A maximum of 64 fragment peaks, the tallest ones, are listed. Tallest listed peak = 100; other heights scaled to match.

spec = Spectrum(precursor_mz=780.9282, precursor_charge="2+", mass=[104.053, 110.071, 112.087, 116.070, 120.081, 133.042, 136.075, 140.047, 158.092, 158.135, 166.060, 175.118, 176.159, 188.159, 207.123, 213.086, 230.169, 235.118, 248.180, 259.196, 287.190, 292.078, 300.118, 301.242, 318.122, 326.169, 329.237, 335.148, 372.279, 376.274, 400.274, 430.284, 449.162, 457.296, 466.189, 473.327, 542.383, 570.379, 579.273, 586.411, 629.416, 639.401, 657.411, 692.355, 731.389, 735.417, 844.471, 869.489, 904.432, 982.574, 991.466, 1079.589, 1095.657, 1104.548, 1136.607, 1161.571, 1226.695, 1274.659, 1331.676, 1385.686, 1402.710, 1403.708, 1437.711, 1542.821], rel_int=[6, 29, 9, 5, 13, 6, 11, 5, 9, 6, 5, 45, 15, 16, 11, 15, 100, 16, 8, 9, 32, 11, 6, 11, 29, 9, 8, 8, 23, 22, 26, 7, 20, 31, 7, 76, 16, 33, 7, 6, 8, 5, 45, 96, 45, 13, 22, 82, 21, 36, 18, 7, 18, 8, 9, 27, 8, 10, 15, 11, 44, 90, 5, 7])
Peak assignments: 230.169 -> cleaved tag, 692.355 -> y5, 869.489 -> b7, 175.118 -> y1, 657.411 -> b5, 982.574 -> b8, 570.379 -> b4, 287.190 -> b1, 457.296 -> b3, 318.122 -> y2-NH3, 1161.571 -> y10, 400.274 -> b2, 372.279 -> a2, 904.432 -> y7, 449.162 -> y3-NH3, 1095.657 -> b9, 991.466 -> y8, 542.383 -> a4, 213.086 -> internal PD, 292.078 -> internal MC(cam), 1274.659 -> y11, 326.169 -> internal PDL, 112.087 -> imm(R-NH3), 158.092 -> y1-NH3, 259.196 -> a1, 629.416 -> a5, 1104.548 -> y9, 335.148 -> y2, 1226.695 -> b10, 466.189 -> y3, 579.273 -> y4, 104.053 -> imm(M), 300.118 -> internal SPD, 133.042 -> imm(C(cam)), 639.401 -> b5-H2O
Assignment: (tmt)-GLGLSPDLIMC(cam)R
Certainty: very high
Mods: a TMT 6/10/11-plex tag on the N-terminus and carbamidomethylation on C11
Formula: C64[13C]4H118N17[15N]O19S2
Precursor mass error: +3.3 ppm
Intensity explained: 61%
Bond coverage: 10 of 11
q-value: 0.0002
From protein: CTP synthase (NEMVEDRAFT_v1g239752, A7RPD3)
Residues: 176-187
Species: Nematostella vectensis
Observed mass: 1559.842 Da
Stretches of unproven order: P6-D7

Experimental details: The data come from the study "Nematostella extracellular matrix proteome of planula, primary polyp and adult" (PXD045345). The sample under study is from Nematostella vectensis. Recorded for this sample: material: decellularized mesoglea (extracellular matrix). The protease here was trypsin. Acquisition was done on Q Exactive.